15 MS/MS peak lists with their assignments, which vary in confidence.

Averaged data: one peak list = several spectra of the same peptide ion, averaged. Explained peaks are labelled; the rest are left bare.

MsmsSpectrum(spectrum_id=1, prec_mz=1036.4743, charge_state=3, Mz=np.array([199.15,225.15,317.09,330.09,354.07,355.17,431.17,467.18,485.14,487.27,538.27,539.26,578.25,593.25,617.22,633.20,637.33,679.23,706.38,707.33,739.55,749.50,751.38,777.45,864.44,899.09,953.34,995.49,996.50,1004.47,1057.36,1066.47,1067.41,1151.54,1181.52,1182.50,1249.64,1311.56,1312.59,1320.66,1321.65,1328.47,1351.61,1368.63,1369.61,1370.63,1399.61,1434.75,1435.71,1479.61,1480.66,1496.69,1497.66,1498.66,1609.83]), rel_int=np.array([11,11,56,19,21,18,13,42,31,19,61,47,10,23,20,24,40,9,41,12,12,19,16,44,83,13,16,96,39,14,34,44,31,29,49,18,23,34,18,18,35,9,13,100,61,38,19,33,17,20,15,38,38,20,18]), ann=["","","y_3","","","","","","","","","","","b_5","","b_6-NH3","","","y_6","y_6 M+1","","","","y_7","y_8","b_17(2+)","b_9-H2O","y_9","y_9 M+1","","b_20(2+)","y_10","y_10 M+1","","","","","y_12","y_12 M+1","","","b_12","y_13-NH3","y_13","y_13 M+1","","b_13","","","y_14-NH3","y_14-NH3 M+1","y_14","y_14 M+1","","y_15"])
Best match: YADENGYGTVEEAVIQGMNAMSAEFLAAR
Est. probability: 0.90

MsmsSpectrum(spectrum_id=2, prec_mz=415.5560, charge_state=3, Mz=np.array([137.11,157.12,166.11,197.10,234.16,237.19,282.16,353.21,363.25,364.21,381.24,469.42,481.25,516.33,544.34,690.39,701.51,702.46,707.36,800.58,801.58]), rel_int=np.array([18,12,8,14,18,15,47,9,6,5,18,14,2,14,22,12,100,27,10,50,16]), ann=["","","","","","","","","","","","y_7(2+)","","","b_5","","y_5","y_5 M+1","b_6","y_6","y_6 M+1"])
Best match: YGSHVYIIHR
Est. probability: 0.90

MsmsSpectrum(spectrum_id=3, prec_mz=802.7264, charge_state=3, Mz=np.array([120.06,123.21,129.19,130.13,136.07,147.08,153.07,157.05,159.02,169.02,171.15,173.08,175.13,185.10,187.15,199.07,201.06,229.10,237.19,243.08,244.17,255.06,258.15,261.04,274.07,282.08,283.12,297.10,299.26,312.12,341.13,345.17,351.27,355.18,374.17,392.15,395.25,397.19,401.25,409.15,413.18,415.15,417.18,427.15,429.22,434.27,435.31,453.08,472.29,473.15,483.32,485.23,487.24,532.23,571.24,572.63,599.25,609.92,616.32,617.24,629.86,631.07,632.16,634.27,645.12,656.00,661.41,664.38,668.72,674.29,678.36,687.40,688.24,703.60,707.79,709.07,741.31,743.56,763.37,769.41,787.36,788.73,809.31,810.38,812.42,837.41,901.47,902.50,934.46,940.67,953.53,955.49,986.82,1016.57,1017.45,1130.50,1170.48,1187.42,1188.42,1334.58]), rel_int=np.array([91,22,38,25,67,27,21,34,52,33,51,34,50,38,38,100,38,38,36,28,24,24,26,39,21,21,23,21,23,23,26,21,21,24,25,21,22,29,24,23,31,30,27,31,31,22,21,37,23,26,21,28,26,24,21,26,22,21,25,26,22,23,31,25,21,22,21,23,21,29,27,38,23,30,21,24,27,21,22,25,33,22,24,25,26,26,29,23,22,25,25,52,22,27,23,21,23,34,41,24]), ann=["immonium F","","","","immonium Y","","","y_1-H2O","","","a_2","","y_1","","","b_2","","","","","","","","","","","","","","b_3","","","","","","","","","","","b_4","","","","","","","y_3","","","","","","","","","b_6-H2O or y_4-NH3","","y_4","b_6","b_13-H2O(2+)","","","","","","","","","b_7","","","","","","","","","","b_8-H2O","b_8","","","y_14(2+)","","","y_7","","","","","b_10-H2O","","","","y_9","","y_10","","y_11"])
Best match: VVITGM(+15.99)GLVSVFGNDVDAYYDR
Est. probability: 0.99

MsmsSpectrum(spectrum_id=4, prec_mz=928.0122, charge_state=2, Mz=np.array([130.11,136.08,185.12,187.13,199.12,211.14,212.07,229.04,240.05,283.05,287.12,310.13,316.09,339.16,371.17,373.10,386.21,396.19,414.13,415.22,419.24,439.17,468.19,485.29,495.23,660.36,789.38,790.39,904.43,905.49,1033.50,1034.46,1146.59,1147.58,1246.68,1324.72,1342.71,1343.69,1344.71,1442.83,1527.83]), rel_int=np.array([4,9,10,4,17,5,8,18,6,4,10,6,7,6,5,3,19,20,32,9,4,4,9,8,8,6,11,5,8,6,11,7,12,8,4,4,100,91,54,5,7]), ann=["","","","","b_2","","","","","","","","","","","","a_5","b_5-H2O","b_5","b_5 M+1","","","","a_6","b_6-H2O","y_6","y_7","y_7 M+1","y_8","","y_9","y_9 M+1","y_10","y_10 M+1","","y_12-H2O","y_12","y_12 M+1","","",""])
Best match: VVGSAVPVLEDEATLSLR
Est. probability: 0.90

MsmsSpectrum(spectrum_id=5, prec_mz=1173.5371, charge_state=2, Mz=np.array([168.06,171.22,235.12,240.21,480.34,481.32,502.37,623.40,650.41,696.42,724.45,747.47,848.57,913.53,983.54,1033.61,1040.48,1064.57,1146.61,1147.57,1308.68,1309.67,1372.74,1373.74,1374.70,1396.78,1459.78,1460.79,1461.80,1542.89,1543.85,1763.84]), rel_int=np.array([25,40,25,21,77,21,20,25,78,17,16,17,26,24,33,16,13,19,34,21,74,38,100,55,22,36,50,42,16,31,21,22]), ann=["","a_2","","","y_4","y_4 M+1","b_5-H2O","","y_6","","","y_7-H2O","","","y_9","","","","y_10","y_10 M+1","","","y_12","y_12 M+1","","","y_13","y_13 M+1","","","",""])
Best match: VVGTYGYM(+15.99)SPEYAM(+15.99)DGIFSVK
Est. probability: 0.90

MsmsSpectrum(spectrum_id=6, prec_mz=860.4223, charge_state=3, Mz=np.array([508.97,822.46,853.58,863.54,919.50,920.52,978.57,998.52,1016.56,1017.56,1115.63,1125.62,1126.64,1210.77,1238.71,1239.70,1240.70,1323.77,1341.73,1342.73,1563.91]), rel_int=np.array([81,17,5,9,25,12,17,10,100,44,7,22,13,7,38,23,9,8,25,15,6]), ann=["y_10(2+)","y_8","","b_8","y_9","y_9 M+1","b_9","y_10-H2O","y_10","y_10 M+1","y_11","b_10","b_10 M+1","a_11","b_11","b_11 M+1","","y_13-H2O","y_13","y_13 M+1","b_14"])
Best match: WAQHLGGIDFLPEVPPSVGDDSSR
Est. probability: 0.90

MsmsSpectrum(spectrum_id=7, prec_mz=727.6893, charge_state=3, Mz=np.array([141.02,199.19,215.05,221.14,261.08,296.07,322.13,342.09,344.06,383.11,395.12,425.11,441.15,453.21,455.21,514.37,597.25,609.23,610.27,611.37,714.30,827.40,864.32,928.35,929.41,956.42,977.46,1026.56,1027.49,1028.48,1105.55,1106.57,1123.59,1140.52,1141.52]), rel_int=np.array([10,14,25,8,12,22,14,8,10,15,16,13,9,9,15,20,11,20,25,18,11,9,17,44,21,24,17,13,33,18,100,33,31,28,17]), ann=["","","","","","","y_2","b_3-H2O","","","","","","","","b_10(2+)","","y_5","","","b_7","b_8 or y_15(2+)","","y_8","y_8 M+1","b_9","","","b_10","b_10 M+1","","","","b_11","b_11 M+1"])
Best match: VPYAPEGLEAIIFTADGDM(+15.99)R
Est. probability: 0.90

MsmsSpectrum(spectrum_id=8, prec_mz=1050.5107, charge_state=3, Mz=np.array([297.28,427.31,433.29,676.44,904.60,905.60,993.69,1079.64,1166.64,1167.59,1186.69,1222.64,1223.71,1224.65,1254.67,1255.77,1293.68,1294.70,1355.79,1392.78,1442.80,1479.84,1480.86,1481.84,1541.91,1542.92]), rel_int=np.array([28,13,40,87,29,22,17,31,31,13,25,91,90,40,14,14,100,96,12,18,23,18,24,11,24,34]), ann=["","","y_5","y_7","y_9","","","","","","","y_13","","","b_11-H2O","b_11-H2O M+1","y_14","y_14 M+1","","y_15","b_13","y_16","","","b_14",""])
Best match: WTYQIGLHGESLGVQ(+0.98)SVAGSSSVEWGSAAGK
Est. probability: 0.50
Next best: WTYQ(+0.98)IGLHGESLGVQSVAGSSSVEWGSAAGK [0.40]
Positional isomers that this scan does not fully resolve.

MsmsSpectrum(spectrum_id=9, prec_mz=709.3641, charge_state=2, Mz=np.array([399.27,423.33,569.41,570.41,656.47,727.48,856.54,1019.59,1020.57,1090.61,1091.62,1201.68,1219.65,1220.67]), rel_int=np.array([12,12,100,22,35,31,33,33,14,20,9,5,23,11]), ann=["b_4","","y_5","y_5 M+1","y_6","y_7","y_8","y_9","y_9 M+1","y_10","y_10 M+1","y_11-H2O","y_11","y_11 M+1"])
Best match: VVEAYEASPPEVK
Est. probability: 0.99

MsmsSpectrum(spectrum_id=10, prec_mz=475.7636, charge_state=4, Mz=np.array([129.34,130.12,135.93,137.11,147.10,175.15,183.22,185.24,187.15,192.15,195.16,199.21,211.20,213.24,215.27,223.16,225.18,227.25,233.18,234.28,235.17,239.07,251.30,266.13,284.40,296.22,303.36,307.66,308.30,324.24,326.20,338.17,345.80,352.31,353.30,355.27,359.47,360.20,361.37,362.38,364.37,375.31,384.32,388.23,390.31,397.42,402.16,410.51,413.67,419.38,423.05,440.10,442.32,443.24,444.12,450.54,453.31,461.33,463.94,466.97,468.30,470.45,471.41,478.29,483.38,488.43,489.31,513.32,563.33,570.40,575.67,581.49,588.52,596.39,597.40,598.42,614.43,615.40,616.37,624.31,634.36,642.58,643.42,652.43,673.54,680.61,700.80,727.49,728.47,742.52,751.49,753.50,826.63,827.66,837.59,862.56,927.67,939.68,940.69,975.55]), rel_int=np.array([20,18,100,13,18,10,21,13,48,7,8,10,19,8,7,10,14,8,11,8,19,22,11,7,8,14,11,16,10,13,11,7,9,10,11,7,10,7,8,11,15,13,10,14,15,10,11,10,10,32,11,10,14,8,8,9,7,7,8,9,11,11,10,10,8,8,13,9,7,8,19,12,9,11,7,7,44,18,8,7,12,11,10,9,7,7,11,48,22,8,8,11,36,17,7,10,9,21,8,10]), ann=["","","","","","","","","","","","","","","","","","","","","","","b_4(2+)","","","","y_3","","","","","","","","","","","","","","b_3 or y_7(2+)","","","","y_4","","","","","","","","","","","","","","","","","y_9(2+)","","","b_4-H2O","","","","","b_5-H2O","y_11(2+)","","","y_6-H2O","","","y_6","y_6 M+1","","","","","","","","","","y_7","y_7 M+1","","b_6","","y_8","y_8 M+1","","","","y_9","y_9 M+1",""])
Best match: VYTHSYPLLVLHSSGVK
Est. probability: 0.99

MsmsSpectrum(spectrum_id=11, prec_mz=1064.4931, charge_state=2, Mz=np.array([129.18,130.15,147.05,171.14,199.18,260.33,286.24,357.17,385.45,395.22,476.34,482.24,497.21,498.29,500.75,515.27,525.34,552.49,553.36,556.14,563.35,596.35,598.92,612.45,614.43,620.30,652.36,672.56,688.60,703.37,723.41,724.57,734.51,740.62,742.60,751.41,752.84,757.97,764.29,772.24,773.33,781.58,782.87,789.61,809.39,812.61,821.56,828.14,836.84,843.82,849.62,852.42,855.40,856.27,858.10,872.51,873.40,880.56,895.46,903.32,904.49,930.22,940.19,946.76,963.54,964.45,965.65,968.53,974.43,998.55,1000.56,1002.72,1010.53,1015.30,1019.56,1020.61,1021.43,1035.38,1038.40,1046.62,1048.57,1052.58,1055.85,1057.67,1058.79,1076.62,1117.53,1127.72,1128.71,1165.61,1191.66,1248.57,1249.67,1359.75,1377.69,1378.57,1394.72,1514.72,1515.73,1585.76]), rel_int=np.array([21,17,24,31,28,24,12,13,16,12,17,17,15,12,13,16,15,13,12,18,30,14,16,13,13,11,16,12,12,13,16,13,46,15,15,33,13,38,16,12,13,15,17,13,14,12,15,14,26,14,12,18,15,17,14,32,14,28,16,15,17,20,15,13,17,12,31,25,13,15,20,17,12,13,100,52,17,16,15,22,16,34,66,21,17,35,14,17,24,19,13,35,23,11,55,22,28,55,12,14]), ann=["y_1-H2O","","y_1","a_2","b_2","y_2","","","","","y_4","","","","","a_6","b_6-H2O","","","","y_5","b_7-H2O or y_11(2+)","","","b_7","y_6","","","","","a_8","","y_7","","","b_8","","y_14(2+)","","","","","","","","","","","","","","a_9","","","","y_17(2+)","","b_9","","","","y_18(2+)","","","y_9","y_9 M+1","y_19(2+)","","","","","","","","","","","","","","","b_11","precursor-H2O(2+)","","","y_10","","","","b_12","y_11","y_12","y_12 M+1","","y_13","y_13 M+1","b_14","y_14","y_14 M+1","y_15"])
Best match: VVADASAHEGDINDNGSSELK
Est. probability: 0.99

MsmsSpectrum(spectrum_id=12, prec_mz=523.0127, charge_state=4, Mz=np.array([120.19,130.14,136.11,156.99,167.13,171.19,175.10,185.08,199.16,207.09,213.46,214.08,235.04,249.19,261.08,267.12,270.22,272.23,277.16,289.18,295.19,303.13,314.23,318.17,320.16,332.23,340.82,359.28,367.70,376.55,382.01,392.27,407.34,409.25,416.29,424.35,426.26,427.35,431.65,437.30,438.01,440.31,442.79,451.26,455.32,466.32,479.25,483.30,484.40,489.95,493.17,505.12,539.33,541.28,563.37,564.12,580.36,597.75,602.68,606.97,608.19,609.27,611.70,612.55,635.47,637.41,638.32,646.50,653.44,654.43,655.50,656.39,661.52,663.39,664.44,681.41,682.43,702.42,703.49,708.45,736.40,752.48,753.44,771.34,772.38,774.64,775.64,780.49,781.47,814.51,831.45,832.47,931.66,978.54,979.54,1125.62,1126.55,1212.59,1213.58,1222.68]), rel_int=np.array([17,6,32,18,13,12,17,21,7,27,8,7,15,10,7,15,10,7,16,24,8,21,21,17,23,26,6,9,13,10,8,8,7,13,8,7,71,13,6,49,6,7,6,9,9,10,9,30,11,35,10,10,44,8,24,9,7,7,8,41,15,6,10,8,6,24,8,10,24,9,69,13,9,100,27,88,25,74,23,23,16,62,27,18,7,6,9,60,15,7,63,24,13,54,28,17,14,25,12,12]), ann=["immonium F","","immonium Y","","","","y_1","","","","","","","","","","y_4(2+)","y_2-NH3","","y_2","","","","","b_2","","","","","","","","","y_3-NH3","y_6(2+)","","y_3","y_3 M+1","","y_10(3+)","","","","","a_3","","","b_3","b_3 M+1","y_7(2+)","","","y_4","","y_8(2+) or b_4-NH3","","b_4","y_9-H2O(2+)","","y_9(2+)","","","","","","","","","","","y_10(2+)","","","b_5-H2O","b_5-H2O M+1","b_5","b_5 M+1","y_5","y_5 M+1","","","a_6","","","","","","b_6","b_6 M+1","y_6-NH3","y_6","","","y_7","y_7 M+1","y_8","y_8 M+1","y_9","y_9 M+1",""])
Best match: YRYPTVPSFFEYIHNR
Est. probability: 0.99

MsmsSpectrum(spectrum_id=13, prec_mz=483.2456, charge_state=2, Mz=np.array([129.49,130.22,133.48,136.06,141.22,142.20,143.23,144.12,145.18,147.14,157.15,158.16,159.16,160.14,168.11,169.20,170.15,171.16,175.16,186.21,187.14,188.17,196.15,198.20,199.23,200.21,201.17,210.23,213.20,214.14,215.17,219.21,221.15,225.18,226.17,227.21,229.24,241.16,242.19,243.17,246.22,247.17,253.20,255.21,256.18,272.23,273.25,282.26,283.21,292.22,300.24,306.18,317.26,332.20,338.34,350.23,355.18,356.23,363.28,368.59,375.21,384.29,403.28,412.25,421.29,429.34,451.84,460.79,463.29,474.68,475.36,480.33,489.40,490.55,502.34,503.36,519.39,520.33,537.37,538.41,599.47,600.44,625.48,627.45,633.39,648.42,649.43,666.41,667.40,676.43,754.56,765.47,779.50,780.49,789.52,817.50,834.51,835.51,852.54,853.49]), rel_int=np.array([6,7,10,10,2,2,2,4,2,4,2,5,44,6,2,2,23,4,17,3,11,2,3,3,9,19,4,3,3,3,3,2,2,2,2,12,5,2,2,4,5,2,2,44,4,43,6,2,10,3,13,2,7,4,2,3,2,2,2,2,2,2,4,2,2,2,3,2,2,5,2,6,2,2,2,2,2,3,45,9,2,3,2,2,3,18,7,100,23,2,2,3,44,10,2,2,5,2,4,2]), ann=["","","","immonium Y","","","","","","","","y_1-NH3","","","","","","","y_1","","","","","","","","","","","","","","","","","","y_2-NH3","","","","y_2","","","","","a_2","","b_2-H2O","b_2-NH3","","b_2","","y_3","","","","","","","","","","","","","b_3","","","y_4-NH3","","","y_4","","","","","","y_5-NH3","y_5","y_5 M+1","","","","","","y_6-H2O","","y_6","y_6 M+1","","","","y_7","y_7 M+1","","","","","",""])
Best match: WLEGYAAR
Est. probability: 0.99

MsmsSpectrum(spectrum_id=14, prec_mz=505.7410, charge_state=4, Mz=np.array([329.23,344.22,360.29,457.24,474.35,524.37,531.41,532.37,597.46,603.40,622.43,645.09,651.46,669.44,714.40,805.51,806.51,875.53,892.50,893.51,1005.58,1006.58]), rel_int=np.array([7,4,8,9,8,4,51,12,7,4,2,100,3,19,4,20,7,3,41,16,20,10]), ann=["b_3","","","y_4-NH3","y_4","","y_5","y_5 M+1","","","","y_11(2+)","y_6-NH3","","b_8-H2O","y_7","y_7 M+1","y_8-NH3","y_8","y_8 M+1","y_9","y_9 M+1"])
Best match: WAASGSGDPWLSHHGDLAR
Est. probability: 0.90

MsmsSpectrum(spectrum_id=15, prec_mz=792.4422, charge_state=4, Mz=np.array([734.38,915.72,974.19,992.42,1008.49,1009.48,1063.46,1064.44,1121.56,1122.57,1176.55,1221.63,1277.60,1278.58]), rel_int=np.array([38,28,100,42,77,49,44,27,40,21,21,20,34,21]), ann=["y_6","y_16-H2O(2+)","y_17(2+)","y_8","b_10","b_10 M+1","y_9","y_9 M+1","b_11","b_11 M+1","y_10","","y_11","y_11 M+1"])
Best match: VPTPNVSVVDLVVQVSKKTLAEEVNQAFR
Est. probability: 0.90

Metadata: The sample was obtained from Zea mays. The fragmentation method was HCD. Expect fragment mass errors of up to 0.5 m/z.